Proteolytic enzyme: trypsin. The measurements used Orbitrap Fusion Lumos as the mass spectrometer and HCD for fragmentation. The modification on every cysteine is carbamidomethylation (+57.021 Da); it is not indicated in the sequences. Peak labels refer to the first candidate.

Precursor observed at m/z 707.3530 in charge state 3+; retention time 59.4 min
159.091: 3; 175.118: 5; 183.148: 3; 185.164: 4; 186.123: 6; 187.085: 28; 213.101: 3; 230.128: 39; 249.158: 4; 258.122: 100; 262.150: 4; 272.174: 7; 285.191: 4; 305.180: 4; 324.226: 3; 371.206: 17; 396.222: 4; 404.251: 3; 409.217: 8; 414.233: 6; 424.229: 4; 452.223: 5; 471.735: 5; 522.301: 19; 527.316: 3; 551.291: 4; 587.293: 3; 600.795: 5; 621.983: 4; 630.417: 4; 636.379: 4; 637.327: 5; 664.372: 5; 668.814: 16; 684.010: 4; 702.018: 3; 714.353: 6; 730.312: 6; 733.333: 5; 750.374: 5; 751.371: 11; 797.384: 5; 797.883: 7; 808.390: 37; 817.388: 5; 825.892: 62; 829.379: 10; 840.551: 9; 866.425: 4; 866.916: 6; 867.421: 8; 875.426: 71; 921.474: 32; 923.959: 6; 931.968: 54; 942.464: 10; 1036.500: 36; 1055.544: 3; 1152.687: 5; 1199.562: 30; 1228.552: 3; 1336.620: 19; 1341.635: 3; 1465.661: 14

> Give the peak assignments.
258.122 -> b2, 875.426 -> y15^2, 825.892 -> y14^2, 931.968 -> y16^2, 230.128 -> a2, 808.390 -> y7, 1036.500 -> y9, 921.474 -> y8, 522.301 -> y4, 1336.620 -> y11, 371.206 -> b3, 668.814 -> y11^2, 1465.661 -> y12, 751.371 -> y6, 409.217 -> y3, 867.421 -> y15-NH3^2+i, 797.883 -> y13^2+i, 186.123 -> internal GK, 866.916 -> y15-NH3^2, 414.233 -> internal VGKE, 452.223 -> internal GKEH, 733.333 -> y12^2, 637.327 -> y5, 175.118 -> y1, 797.384 -> y13^2, 866.425 -> y15-H2O^2, 262.150 -> y2, 285.191 -> internal VGK, 159.091 -> Imm-W

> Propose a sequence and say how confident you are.
* AWIVGKEHYDLGNDLFSR	99%

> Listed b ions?
b2 and b3.

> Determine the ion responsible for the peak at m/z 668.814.
The peak at m/z 668.814 comes from y11^2, that is, the last 11 residues (HYDLGNDLFSR), charge 2+.